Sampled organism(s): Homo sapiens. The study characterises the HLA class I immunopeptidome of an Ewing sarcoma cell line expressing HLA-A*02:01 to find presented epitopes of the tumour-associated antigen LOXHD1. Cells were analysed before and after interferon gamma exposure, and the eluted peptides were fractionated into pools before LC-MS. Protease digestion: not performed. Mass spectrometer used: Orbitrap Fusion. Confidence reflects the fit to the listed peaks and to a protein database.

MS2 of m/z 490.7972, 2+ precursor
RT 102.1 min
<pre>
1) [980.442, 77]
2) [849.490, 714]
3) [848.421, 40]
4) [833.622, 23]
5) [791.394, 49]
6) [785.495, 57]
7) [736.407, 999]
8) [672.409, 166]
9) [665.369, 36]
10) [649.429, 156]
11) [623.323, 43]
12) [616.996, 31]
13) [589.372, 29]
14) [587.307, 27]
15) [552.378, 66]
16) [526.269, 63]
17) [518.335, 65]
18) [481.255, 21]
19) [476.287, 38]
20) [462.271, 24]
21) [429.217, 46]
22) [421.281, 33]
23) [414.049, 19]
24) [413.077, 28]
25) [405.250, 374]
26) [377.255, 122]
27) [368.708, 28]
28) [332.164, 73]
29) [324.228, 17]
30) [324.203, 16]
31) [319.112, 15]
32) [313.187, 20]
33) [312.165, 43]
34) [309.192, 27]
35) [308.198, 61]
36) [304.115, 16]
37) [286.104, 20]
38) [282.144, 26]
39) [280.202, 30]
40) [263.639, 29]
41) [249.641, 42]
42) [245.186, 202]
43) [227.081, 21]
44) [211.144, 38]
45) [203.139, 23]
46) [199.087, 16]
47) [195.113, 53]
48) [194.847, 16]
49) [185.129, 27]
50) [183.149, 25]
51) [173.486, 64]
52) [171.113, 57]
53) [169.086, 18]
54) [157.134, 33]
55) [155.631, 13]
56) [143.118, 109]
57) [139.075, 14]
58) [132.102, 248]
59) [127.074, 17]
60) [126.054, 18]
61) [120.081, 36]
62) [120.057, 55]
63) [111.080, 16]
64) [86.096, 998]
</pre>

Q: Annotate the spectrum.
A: 86.10 immonium L/I, 132.10 y1, 157.13 a2, 183.15 int PL-CO, 185.13 b2, 195.11 int PP, 211.14 int PL, 245.19 y2, 308.20 int PPL, 324.23 int PLL, 332.16 b3, 405.25 int PPPL, 421.28 int PPLL, 429.22 b4, 462.27 b5-CH4SO, 518.34 int PPPLL, 526.27 b5, 552.38 y5, 623.32 b6, 649.43 y6, 672.41 b7-CH4SO, 736.41 b7, 785.50 b8-CH4SO, 849.49 b8

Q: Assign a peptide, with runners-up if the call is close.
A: ALM[Oxidation]PPPLLL
ID confidence: 0.99

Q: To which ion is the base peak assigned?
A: The annotation at m/z 736.407 is b7, which stands for the first 7 residues (ALMPPPL), charge 1+.

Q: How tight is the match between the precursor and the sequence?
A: The error is +2.3 ppm relative to the theoretical m/z of 490.7961.

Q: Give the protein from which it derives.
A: Transmembrane protein 59-like (TMEM59L, Q9UK28), residues 5 to 13.